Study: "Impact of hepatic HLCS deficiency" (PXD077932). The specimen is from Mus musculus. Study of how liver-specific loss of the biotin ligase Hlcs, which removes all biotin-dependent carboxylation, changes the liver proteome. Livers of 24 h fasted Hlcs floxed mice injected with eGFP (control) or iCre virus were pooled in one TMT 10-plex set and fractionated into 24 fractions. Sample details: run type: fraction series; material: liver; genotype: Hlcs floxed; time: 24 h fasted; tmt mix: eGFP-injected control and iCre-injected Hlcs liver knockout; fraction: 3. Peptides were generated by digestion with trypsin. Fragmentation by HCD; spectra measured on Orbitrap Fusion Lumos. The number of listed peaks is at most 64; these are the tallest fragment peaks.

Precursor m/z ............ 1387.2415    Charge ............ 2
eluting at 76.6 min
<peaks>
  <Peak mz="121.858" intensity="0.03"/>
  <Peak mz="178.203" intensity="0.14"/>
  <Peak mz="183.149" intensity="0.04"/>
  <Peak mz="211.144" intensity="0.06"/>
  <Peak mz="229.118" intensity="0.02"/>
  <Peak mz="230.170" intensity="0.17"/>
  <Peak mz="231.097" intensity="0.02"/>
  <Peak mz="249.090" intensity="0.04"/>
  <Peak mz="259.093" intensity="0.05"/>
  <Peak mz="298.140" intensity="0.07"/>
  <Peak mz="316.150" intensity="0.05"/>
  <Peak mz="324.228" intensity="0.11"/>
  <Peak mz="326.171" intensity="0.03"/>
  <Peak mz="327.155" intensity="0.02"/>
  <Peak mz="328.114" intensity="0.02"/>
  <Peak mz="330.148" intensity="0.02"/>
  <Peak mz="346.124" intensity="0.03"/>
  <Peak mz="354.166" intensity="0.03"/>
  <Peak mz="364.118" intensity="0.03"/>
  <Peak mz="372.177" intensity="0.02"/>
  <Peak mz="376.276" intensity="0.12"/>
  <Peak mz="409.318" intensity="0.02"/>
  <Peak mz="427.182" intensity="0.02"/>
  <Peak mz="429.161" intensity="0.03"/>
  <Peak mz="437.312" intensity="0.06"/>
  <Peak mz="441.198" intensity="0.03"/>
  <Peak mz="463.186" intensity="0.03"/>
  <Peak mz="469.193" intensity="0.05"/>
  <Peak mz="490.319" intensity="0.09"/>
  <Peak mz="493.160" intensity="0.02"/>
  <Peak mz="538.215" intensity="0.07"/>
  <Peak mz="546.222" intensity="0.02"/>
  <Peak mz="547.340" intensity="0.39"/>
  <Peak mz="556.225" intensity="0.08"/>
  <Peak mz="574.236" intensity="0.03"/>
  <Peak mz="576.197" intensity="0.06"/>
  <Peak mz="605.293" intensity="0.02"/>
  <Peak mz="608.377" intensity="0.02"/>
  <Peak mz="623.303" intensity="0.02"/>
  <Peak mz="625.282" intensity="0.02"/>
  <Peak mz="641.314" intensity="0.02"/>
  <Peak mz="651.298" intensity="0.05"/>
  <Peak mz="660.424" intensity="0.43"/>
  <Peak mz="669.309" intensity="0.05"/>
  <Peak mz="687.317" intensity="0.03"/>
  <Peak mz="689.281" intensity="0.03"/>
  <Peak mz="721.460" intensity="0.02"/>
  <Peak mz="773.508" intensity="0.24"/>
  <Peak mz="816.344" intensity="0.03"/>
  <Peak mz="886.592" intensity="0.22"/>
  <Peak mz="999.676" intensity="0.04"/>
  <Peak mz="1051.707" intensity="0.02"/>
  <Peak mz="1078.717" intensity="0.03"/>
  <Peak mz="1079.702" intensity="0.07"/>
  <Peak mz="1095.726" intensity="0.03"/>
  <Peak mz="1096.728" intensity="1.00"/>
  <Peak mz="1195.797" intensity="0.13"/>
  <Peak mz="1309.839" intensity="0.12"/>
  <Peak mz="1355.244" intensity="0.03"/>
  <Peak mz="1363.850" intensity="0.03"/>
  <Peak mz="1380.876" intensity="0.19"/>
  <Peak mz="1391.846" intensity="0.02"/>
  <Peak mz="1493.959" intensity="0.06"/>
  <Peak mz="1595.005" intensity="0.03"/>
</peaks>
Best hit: EELDSLM(ox)TDETIANVPILILGNK(tmt) (confidence 99%)
Modifications: oxidation on M7 and a TMT 6/10/11-plex tag on K23; Elemental formula: C118[13C]4H206N27[15N]O42S; Theoretical neutral mass: 2772.4670 Da; Precursor mass error: +0.5 ppm; Backbone bonds with an ion: 17 of 22; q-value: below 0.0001; Protein: Small COPII coat GTPase SAR1B (Sar1b, Q9CQC9); Observed mass: 2772.468 Da; Order not fixed by the main ion series: D4-S5, M7-E10
Peak labels: [(183.15, "internal-PI-CO"), (211.14, "internal-PI"), (229.12, "internal-LD"), (230.17, "whole tag"), (231.10, "a2"), (249.09, "internal-M(ox)T"), (259.09, "b2"), (298.14, "internal-LDS-H2O"), (316.15, "internal-LDS"), (324.23, "internal-PIL"), (328.11, "internal-TDE-H2O"), (346.12, "internal-TDE"), (354.17, "b3-H2O"), (364.12, "internal-M(ox)TD"), (372.18, "b3"), (376.28, "y1"), (437.31, "internal-PILI"), (463.19, "internal-DSLM(ox)"), (469.19, "b4-H2O"), (490.32, "y2"), (493.16, "internal-M(ox)TDE"), (547.34, "y3"), (556.23, "b5-H2O"), (574.24, "b5"), (660.42, "y4"), (669.31, "b6-H2O"), (687.32, "b6"), (773.51, "y5"), (816.34, "b7-H2O"), (886.59, "y6"), (999.68, "y7"), (1079.70, "y8-NH3"), (1096.73, "y8"), (1195.80, "y9"), (1309.84, "y10"), (1355.24, "parent-CH4SO²⁺"), (1363.85, "y11-NH3"), (1380.88, "y11"), (1493.96, "y12"), (1595.01, "y13")]